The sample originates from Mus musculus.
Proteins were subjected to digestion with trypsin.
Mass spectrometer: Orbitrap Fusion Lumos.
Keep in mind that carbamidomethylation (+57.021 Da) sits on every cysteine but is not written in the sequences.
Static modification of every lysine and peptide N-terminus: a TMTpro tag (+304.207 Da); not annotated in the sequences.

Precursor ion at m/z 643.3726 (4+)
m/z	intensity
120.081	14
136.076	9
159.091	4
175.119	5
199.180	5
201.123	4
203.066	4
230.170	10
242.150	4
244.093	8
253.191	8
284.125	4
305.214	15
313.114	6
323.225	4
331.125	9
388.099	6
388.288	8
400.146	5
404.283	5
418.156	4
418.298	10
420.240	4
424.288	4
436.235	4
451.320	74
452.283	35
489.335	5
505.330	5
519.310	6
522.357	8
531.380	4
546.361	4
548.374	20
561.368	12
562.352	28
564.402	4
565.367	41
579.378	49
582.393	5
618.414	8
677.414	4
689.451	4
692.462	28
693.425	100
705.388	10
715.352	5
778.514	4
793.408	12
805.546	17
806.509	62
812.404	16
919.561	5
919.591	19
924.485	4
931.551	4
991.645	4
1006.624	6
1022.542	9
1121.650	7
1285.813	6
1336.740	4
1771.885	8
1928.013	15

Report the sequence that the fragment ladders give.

The precursor at m/z 643.3726, charge 4+, has a neutral mass of 2569.461 Da.

Reading the y ions from the C-terminus, with water plus a proton (19.018) as the start:
y1 451.320: +432.302 = K(+304.21)
y2 579.378: +128.058 = Q
y3 692.462: +113.084 = L/I
y4 805.546: +113.084 = L/I
y? 991.645: +186.099 = a gap that fits W, or S + V (order open)
How far from the last y ion to MH+? 1578.82 = a gap, not read here

b series read N-terminus first; origin at a proton (1.007):
b1 452.283: +451.276 = F with the terminal +304.21
b2 565.367: +113.084 = L/I
b3 693.425: +128.058 = Q
b4 806.509: +113.084 = L/I
b5 919.591: +113.082 = L/I
b6 1006.624: +87.033 = S
b7 1121.650: +115.026 = D
b9 1336.740: +215.090 = a gap that fits N + T, or Q + S (order open)

The complement of y 991.645 lies 243.09 from b 1336.740: a gap that fits D + Q, or E + N, or G + W (order open)

From these steps alone: FLQLLSD<gap 215.090><gap 243.09><gap 186.099>LLQK. Each L may be isoleucine.

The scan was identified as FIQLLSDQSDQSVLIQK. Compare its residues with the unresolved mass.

215.090: QS, 215.091 by calculation
243.09: DQ, 243.086 by calculation
186.099: SV, 186.100 by calculation
Its calculated mass is 2569.461 Da, and the precursor gives 2569.461.

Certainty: 99%
Ions assigned: 120.081 -> F immonium; 201.123 -> internal-LS; 203.066 -> internal-SD; 242.150 -> internal-IQ; 244.093 -> internal-DQ; 305.214 -> tag ion; 313.114 -> internal-SDQ-H2O; 331.125 -> internal-SDQ; 418.156 -> internal-SDQS; 424.288 -> a1; 451.320 -> y1; 452.283 -> b1; 561.368 -> y2-H2O; 562.352 -> y2-NH3; 565.367 -> b2; 579.378 -> y2; 692.462 -> y3; 693.425 -> b3; 778.514 -> a4; 805.546 -> y4; 806.509 -> b4; 919.591 -> b5; 991.645 -> y6; 1006.624 -> b6; 1121.650 -> b7; 1336.740 -> b9